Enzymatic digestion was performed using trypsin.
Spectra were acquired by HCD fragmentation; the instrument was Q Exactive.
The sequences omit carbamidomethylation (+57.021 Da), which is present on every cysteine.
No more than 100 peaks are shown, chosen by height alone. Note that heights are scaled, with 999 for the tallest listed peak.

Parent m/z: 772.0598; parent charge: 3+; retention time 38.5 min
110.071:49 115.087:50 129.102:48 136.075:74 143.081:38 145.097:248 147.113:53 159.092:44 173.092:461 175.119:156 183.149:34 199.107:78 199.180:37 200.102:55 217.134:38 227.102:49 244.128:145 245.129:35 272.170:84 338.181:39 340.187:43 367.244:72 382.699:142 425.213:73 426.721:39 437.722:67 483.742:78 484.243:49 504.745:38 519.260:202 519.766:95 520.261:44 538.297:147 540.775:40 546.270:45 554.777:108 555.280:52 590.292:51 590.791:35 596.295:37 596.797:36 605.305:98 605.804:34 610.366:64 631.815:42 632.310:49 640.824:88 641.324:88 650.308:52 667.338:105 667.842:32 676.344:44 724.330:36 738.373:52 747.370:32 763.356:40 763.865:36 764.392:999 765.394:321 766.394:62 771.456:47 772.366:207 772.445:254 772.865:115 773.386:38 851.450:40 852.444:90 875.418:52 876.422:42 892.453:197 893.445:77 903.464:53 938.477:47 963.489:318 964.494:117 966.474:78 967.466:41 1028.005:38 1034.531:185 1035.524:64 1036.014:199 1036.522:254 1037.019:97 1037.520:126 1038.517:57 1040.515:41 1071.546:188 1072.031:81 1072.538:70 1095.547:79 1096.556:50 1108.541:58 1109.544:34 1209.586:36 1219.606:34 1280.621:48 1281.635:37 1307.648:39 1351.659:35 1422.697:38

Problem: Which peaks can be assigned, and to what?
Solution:
internal AA-CO: 115.087
Imm-Y: 136.075
internal AA: 143.081
a2: 145.097
Imm-W: 159.092
b2: 173.092
y1: 175.119
internal PE-CO: 199.107
internal AQ: 200.102
internal PE: 227.102
b3: 244.128
b3 M+1: 245.129
y2: 338.181
internal PEL: 340.187
internal PLR: 367.244
y6(2+): 382.699
y3: 425.213
y7-H2O(2+): 437.722
y4: 538.297
b11-H2O(2+): 596.295
b11-H2O(2+) M+1: 596.797
b11(2+): 605.305
b11(2+) M+1: 605.804
b6: 610.366
b12-H2O(2+): 631.815
b12-NH3(2+): 632.310
b12(2+): 640.824
b12(2+) M+1: 641.324
y5-NH3: 650.308
y5: 667.338
b13(2+): 676.344
y20(3+): 738.373
y6-NH3: 747.370
y6: 764.392
y6 M+1: 765.394
y6 M+2: 766.394
y7-NH3: 875.418
y7-NH3 M+1: 876.422
y7: 892.453
y8: 963.489
y8 M+1: 964.494
y9: 1034.531
y18(2+): 1036.014
y18(2+) M+1: 1036.522
y18(2+) M+2: 1037.019
y18(2+) M+3: 1037.520
y19(2+): 1071.546
b10: 1095.547
b10 M+1: 1096.556
b11: 1209.586
y11: 1219.606
b12: 1280.621
b13: 1351.659
b14: 1422.697

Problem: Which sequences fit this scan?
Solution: TAAPLRPSWDNAAAQPELSYR, almost certain